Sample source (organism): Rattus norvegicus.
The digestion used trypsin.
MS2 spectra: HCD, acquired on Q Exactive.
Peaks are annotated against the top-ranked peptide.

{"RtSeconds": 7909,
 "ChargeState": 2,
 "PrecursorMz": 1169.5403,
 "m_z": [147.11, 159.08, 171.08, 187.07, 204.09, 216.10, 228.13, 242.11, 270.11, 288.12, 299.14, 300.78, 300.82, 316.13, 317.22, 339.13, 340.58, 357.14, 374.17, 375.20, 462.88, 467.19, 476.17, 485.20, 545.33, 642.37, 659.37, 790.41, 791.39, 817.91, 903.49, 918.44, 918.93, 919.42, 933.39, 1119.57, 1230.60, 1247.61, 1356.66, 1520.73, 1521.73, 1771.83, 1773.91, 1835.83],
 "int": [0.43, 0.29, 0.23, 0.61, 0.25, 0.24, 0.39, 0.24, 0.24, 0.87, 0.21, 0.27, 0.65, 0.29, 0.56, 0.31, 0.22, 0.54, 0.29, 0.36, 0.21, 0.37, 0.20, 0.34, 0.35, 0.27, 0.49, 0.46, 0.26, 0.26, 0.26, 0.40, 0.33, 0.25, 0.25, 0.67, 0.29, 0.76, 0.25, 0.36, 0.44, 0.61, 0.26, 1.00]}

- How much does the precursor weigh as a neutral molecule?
  2337.066 Da, found by subtracting 1.00728 from the m/z and multiplying the difference by 2.

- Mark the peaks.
  147.11: y1
159.08: a2
187.07: b2
216.10: int SQ
228.13: int NL
270.11: b3-H2O
288.12: b3
316.13: int PAM(+15.99)
317.22: y3
357.14: b4-H2O
476.17: int PAM(+15.99)C(+57.02)
485.20: b5-H2O
545.33: y5
659.37: y6
790.41: y7
903.49: y8
918.44: y16++
1119.57: y10
1230.60: y11-NH3
1247.61: y11
1520.73: y13
1521.73: y13 iso1

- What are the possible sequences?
  DATSQPAM(+15.99)C(+57.02)LQTDIMNLDGIK
Estimated probability: 99%
Alternatives: -

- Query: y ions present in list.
  y1, y3, y5, y6, y7, y8, y10, y11, y13 and y16.